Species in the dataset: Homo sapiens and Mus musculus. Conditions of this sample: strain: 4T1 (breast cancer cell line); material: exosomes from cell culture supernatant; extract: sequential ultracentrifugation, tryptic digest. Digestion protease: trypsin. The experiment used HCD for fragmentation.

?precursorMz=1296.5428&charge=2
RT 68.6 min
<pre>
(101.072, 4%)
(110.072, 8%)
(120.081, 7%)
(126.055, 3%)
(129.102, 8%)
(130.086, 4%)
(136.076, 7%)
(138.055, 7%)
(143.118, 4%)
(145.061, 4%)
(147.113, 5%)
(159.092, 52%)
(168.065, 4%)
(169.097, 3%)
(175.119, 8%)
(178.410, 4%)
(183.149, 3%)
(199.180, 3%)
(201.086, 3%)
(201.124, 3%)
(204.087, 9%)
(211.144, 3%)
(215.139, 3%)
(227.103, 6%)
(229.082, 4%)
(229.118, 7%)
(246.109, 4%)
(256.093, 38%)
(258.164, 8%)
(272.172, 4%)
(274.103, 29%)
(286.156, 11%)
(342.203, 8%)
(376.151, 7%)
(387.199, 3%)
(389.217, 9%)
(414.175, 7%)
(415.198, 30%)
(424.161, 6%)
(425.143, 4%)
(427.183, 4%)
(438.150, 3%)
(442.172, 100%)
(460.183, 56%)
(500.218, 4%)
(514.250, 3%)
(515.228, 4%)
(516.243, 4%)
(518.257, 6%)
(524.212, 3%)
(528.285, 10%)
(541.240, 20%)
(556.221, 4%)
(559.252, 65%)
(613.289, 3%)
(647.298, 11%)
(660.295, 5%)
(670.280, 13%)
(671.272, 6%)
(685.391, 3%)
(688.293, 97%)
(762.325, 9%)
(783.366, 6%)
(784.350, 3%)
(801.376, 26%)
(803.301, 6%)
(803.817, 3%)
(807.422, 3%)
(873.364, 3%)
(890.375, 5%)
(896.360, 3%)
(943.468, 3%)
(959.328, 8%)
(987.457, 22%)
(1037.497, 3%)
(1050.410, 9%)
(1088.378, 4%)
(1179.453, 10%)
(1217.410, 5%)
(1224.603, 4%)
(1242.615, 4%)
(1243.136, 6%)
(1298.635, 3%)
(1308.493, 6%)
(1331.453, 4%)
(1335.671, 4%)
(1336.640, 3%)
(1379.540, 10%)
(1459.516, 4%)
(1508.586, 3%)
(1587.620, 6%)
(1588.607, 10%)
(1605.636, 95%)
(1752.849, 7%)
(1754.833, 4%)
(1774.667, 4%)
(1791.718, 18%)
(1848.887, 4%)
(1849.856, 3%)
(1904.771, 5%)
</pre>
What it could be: {"(cam)-DTWVELWPEAEEC(cam)QDEENQK": "55%", "D(cam)TWVELWPEAEEC(cam)QDEENQK": "15%"}
Measured neutral mass: 2591.071 Da
Peak assignments for the first candidate:
immonium Q 101.07
y1-18 129.10
y1-17 130.09
a1 145.06
y1 147.11
immonium W 159.09
int EA 201.09
int VE-28 201.12
int PE 227.10
int VE 229.12
a2 246.11
b2-18 256.09
b2 274.10
int WV 286.16
int VEL 342.20
y3 389.22
int WVE 415.20
int PEAE 427.18
b3-18 442.17
b3 460.18
int TWVE 516.24
y4 518.26
int WVEL 528.29
b4-18 541.24
int PEAEE 556.22
b4 559.25
y5 647.30
a5 660.30
b5-18 670.28
b5 688.29
y6 762.33
b6-18 783.37
b6 801.38
y7-17 873.36
y7 890.38
y14^2 896.36
b7 987.46
y8 1050.41
y9 1179.45
y10 1308.49
y11 1379.54
y12 1508.59
y13-18 1587.62
y13-17 1588.61
y13 1605.64
y14-17 1774.67
y14 1791.72